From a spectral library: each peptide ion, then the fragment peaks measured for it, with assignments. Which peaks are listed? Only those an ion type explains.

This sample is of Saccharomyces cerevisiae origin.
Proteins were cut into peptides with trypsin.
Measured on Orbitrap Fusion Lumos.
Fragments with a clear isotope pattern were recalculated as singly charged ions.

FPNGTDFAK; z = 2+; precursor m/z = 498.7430
mz: 200.139; intensity: 27; ion: y2-H2O+
mz: 201.123; intensity: 27; ion: y2-NH3+
mz: 212.103; intensity: 75; ion: internal PN
mz: 217.134; intensity: 141; ion: a2+
mz: 218.150; intensity: 62; ion: y2+
mz: 245.129; intensity: 69; ion: b2+
mz: 269.125; intensity: 24; ion: internal PNG
mz: 365.219; intensity: 120; ion: y3+
mz: 388.148; intensity: 27; ion: internal NGTD
mz: 480.245; intensity: 41; ion: y4+
mz: 485.200; intensity: 57; ion: internal PNGTD
mz: 581.291; intensity: 32; ion: y5+
mz: 615.245; intensity: 22; ion: b6-NH3+
mz: 632.268; intensity: 58; ion: b6+
mz: 638.316; intensity: 242; ion: y6+
mz: 734.348; intensity: 23; ion: y7-H2O+
mz: 735.334; intensity: 120; ion: y7-NH3+
mz: 752.359; intensity: 586; ion: y7+
mz: 849.411; intensity: 999; ion: y8+
Confidence: firm, 99%

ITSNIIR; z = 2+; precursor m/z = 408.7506
mz: 187.144; intensity: 259; ion: a2+
mz: 189.087; intensity: 12; ion: internal TS
mz: 197.129; intensity: 37; ion: b2-H2O+
mz: 202.083; intensity: 71; ion: internal SN
mz: 215.139; intensity: 89; ion: b2+
mz: 271.177; intensity: 61; ion: y2-NH3+
mz: 285.119; intensity: 15; ion: internal TSN-H2O
mz: 288.204; intensity: 59; ion: y2+
mz: 303.131; intensity: 29; ion: internal TSN
mz: 315.167; intensity: 81; ion: internal SNI
mz: 384.261; intensity: 23; ion: y3-NH3+
mz: 388.220; intensity: 27; ion: a4+
mz: 401.288; intensity: 63; ion: y3+
mz: 416.215; intensity: 40; ion: b4+
mz: 498.305; intensity: 35; ion: y4-NH3+
mz: 515.331; intensity: 121; ion: y4+
mz: 584.353; intensity: 25; ion: y5-H2O+
mz: 585.338; intensity: 25; ion: y5-NH3+
mz: 602.363; intensity: 938; ion: y5+
mz: 685.401; intensity: 50; ion: y6-H2O+
mz: 686.388; intensity: 29; ion: y6-NH3+
mz: 703.411; intensity: 999; ion: y6+
Confidence: firm, 99%

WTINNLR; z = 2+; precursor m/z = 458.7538
mz: 260.140; intensity: 89; ion: a2+
mz: 270.124; intensity: 59; ion: b2-H2O+
mz: 288.135; intensity: 90; ion: b2+
mz: 288.203; intensity: 136; ion: y2+
mz: 385.220; intensity: 45; ion: y3-NH3+
mz: 402.246; intensity: 85; ion: y3+
mz: 450.241; intensity: 72; ion: precursor-NH3++
mz: 499.263; intensity: 103; ion: y4-NH3+
mz: 516.289; intensity: 599; ion: y4+
mz: 629.374; intensity: 918; ion: y5+
mz: 712.411; intensity: 47; ion: y6-H2O+
mz: 730.421; intensity: 999; ion: y6+
Confidence: firm, 99%